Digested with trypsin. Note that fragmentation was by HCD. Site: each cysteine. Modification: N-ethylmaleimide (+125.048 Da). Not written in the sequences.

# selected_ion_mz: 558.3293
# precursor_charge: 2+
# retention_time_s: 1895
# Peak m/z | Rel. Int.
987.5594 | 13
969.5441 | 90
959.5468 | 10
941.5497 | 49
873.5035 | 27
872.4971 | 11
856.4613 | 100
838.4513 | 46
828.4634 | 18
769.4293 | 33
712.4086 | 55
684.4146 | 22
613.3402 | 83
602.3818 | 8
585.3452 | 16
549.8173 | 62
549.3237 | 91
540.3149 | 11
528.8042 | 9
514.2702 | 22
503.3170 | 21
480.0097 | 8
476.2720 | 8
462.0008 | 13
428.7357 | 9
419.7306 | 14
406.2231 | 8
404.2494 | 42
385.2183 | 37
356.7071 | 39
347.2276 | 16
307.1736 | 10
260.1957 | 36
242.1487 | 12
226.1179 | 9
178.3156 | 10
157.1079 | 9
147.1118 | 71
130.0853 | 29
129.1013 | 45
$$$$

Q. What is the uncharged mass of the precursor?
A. From (m/z − 1.00728) × 2 we get 1114.644 Da.

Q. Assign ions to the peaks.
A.
147.1118  y1
260.1957  y2
347.2276  y3
404.2494  y4
503.3170  y5
602.3818  y6
959.5468  y11
514.2702  b6
613.3402  b7
307.1736  b7^2+
712.4086  b8
356.7071  b8^2+
769.4293  b9
385.2183  b9^2+
856.4613  b10
428.7357  b10^2+
969.5441  b11
129.1013  y1-H2O
130.0853  y1-NH3
838.4513  b10-H2O
419.7306  b10-H2O^2+
476.2720  b11-H2O^2+
585.3452  a7
684.4146  a8
828.4634  a10
941.5497  a11
549.3237  prec-H2O^2+
549.8173  prec-NH3^2+
242.1487  internal AAV

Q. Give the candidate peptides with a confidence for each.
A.
* RGSAAAVVGSLK [99%]